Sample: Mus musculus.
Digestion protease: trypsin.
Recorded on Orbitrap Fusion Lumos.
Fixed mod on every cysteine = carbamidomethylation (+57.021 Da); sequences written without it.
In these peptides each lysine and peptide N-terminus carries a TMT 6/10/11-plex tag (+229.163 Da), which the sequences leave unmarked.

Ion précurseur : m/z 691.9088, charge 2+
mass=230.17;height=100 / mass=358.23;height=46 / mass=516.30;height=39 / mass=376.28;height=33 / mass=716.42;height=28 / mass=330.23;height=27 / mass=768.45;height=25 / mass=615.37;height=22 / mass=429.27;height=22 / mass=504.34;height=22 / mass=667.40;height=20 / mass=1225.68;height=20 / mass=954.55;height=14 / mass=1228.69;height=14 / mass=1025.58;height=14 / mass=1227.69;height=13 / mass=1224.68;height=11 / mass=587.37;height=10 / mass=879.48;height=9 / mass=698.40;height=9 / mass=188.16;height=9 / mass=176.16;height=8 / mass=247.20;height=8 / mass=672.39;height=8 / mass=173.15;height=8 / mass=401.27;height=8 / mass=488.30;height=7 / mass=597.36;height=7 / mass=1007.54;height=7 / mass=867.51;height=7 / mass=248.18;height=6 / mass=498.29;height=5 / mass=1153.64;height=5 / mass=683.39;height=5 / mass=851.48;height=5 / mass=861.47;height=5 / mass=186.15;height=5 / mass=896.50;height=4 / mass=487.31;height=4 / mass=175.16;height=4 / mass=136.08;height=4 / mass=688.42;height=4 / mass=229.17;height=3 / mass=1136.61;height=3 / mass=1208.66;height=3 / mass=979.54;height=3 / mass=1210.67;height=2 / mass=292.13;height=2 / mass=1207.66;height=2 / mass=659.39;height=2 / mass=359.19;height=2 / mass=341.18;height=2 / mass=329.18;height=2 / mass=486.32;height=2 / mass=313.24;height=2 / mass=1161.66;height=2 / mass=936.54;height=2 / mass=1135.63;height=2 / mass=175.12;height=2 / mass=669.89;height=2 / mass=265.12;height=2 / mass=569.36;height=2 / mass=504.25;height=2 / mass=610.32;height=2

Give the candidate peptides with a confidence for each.
QASVTYQK (confidence 0.99)

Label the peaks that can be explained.
m/z 230.17: cleaved tag
m/z 358.23: b1
m/z 516.30: b3
m/z 376.28: y1
m/z 716.42: b5
m/z 330.23: a1
m/z 768.45: y4
m/z 615.37: b4
m/z 429.27: b2
m/z 504.34: y2
m/z 667.40: y3
m/z 954.55: y6
m/z 1025.58: y7
m/z 587.37: a4
m/z 879.48: b6
m/z 698.40: b5-H2O
m/z 401.27: a2
m/z 488.30: a3
m/z 597.36: b4-H2O
m/z 1007.54: b7
m/z 867.51: y5
m/z 498.29: b3-H2O
m/z 683.39: prec-NH3^2
m/z 851.48: a6
m/z 861.47: b6-H2O
m/z 487.31: y2-NH3
m/z 136.08: immonium Y
m/z 688.42: a5
m/z 979.54: a7
m/z 292.13: int. YQ
m/z 359.19: int. ASVT
m/z 486.32: y2-H2O
m/z 936.54: y6-H2O
m/z 265.12: int. TY

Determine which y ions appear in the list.
y1, y2, y3, y4, y5, y6 and y7.

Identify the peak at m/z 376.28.
The annotation at m/z 376.28 is y1, which stands for the last residue (K), charge 1+.